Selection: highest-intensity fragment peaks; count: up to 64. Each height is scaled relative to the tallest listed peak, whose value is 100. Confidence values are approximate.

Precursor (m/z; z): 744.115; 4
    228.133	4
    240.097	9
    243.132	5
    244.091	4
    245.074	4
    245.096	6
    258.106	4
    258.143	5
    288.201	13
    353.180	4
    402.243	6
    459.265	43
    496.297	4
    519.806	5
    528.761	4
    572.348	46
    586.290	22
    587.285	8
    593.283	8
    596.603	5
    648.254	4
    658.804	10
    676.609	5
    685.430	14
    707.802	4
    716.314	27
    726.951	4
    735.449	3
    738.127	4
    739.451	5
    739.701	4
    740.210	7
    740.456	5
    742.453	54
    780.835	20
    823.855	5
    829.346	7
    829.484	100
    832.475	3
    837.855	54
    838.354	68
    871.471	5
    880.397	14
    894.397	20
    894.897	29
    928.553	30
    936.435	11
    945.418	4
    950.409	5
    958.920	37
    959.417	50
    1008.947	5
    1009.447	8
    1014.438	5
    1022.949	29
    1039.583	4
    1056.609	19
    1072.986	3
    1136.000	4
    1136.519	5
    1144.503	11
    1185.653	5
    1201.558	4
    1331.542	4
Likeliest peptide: RVTNDARENEMDENLEQVSGIIGNLR at M+1
Est. probability: 90%
PTMs: none
Molecular formula: C120H202N40O46S
Calculated mass: 2971.4418 Da
Observed mass: 2972.431 Da (M+1 peak)
Order not shown by the fragments: R1-D5, A6-N9, L25-R26
Matched peaks:
228.133: internal NL
240.097: internal EQ-H2O
243.132: internal LE
244.091: internal EN
245.074: internal DE
258.106: internal EQ
258.143: internal SGI
288.201: y_2
402.243: y_3
459.265: y_4
519.806: y_10-H2O^2
528.761: b_9^2
572.348: y_5
586.290: b_5
593.283: b_10^2
596.603: b_15^3
658.804: b_11^2
685.430: y_6
707.802: b_12-NH3^2
716.314: b_12^2
742.453: y_7
780.835: b_13^2
829.346: b_14-NH3^2
829.484: y_8
837.855: b_14^2
838.354: b_14^2 M+1
894.397: b_15^2
894.897: b_15^2 M+1
928.553: y_9
950.409: b_16-NH3^2
958.920: b_16^2
959.417: b_16^2 M+1
1014.438: b_17-NH3^2
1022.949: b_17^2
1039.583: y_10-NH3
1056.609: y_10
1136.000: b_20-NH3^2
1144.503: b_20^2
1185.653: y_11

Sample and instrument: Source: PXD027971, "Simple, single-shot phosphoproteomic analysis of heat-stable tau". Species in the dataset: Macaca mulatta and Rattus norvegicus. The sample: material: dorsolateral prefrontal cortex; time: 19.5 years of age; age group: aged, low tau phosphorylation; extract: heat-stable fraction, total lysate (unenriched). Digest: trypsin. These spectra were measured on Q Exactive.